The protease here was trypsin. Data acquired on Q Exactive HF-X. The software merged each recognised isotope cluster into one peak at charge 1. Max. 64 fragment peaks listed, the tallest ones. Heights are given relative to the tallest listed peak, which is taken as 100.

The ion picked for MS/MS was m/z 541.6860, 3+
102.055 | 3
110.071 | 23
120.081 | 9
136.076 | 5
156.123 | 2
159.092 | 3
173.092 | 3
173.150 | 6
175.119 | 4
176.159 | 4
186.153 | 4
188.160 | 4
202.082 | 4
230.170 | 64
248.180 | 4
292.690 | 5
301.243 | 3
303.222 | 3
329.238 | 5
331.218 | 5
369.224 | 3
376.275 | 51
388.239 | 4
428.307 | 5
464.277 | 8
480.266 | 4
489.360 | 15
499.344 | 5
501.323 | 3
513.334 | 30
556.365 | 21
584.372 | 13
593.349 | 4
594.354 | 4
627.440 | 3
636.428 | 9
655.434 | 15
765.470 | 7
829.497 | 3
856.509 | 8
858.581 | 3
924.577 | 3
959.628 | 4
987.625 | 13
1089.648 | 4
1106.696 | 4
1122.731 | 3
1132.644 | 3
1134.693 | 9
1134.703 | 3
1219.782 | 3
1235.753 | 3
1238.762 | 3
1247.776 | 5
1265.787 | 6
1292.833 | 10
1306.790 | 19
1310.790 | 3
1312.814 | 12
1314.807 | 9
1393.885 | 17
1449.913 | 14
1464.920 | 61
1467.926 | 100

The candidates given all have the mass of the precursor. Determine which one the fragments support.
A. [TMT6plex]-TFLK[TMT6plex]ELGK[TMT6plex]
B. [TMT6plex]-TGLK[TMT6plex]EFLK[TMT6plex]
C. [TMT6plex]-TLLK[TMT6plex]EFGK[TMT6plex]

B, [TMT6plex]-TGLK[TMT6plex]EFLK[TMT6plex].

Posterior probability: 0.99
Labelled peaks: 376.275 [y1], 489.360 [y2], 636.428 [y3], 765.470 [y4], 1122.731 [y5], 1292.833 [y7], 331.218 [b1], 388.239 [b2], 501.323 [b3], 858.581 [b4], 987.625 [b5], 1134.693 [b6], 1247.776 [b7], 303.222 [a1], 959.628 [a5], 1106.696 [a6], 1219.782 [a7], 102.055 [immonium E], 120.081 [immonium F], 230.170 [intact tag]